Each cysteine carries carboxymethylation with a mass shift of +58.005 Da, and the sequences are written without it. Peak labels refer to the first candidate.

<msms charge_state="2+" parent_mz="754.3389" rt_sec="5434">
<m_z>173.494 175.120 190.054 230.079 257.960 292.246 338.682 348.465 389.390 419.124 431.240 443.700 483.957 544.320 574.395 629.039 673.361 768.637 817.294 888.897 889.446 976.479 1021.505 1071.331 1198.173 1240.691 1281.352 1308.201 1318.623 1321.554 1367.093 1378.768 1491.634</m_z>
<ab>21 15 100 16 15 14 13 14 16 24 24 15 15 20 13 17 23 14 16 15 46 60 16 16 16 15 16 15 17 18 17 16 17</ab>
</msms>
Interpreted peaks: y1 at 175.120, y3 at 431.240, y4 at 544.320, y5 at 673.361, y7 at 889.446, y8 at 976.479, y11 at 1318.623, b1 at 190.054, b3 at 419.124, b7-H2O at 817.294, int. DN at 230.079
Best candidate: [+42.0106]-M[+15.9949]DNLSSEEIQQR - very strong, 99%
Theoretical neutral mass: 1506.6620 Da | Explained intensity: 51% | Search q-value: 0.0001 | From protein: Synaptosomal-associated protein 23 (SNAP23, O00161) | Protein positions: 1-12 | Precursor neutral mass: 1506.663 Da | Stretches of unproven order: D2-N3, S6-E7

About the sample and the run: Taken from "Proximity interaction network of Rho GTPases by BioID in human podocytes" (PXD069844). Sample from Homo sapiens. Sample details: material: immortalized podocytes, streptavidin pulldown; treatment: BioID bait Cdc42; genotype: nucleotide-free mutant. The enzyme used for digestion was trypsin. MS instrument: Orbitrap Fusion.